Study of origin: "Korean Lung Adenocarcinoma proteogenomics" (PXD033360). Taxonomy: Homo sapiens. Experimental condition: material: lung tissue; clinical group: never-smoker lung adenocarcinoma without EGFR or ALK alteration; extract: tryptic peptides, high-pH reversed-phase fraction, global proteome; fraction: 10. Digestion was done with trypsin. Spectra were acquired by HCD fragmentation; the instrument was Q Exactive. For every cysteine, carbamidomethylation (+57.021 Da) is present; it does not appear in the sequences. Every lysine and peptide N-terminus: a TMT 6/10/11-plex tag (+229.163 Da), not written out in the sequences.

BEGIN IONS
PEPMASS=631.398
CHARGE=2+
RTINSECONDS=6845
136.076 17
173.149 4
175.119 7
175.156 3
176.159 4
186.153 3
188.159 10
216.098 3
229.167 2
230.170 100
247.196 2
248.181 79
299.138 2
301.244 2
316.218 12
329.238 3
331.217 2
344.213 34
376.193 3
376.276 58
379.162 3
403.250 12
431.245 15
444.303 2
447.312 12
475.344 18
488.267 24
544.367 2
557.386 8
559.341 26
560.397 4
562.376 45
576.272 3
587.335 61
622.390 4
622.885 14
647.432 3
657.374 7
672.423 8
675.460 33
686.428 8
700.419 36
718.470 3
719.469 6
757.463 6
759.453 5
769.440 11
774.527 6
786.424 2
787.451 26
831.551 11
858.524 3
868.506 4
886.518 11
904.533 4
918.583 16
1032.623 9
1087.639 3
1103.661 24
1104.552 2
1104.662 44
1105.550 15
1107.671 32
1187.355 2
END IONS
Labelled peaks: 230.170 [intact tag] | 316.218 [a1] | 344.213 [b1] | 376.276 [y1] | 403.250 [a2] | 431.245 [b2] | 475.344 [y2] | 488.267 [b3] | 544.367 [y3-H2O] | 559.341 [a4] | 562.376 [y3] | 587.335 [b4] | 622.390 [prec-H2O++] | 622.885 [prec-NH3++] | 672.423 [a5] | 675.460 [y4] | 700.419 [b5] | 759.453 [a6] | 769.440 [b6-H2O] | 774.527 [y5] | 787.451 [b6] | 831.551 [y6] | 858.524 [a7] | 868.506 [b7-H2O] | 886.518 [b7] | 918.583 [y7]
Putative IDs:
- NSGVISVK	99%
Molecular formula: C50[13C]8H102N12[15N]2O16
Share of listed intensity explained: 63%
Bond coverage: 7 of 7
Protein: Copine-3 (CPNE3, O75131)
Location: 263-270
Taxon: Homo sapiens
Measured neutral mass: 1260.781 Da
Order not shown by the fragments: none
Likely interfering peptide: TLLEAENSR (2+, m/z 631.35): 175.119 [y1] | 376.193 [y3] | 444.303 [b2] | 557.386 [b3] | 576.272 [y5] | 686.428 [b4] | 757.463 [b5]